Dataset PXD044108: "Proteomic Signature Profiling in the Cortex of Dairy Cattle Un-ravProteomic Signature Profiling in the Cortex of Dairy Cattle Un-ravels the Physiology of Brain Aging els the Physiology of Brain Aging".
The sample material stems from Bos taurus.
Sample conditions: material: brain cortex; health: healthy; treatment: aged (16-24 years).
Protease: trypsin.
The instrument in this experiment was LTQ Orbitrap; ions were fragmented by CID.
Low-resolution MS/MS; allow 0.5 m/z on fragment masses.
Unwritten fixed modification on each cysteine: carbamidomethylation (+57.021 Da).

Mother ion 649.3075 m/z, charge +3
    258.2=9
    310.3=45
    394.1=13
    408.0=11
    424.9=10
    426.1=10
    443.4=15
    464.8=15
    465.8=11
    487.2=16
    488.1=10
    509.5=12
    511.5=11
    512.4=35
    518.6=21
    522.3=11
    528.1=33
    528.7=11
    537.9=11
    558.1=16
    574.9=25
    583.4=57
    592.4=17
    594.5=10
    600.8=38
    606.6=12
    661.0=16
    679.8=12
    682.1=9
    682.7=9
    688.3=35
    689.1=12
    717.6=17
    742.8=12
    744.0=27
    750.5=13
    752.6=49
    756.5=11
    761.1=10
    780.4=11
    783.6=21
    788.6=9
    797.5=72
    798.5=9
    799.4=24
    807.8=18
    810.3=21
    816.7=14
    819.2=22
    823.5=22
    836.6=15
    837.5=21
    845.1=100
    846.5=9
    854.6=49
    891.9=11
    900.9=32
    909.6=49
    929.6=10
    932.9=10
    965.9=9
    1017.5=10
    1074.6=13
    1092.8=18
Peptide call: GAEGQKPGFGYGGR(cit)ASDYK, fairly confident, 90%
Modified residues: citrullination on R14; Theoretical neutral mass: 1944.8966 Da; Error: +2.1 ppm; Matched intensity: 52%; Backbone bonds with an ion: 13 of 18; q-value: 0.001; Protein match: Myelin basic protein (MBP, P02687); Location: 116-134; Taxon: Bos taurus; Neutral mass: 1944.901 Da; Stretches of unproven order: G1-A2, P7-F9, G13-R14, S16-D17
Annotation:
258.2 b3
310.3 y2
443.4 b5
509.5 y9^2
512.4 y4
537.9 y10^2 or b11-H2O^2
583.4 y5
682.7 b14^2
688.3 y13^2
752.6 y14^2
780.4 y7-NH3
797.5 y7
798.5 y7 isotope
816.7 y15^2
819.2 b17^2
837.5 y8-NH3
845.1 y16^2
854.6 y8
900.9 b18^2
909.6 y17^2
929.6 b10
1074.6 y10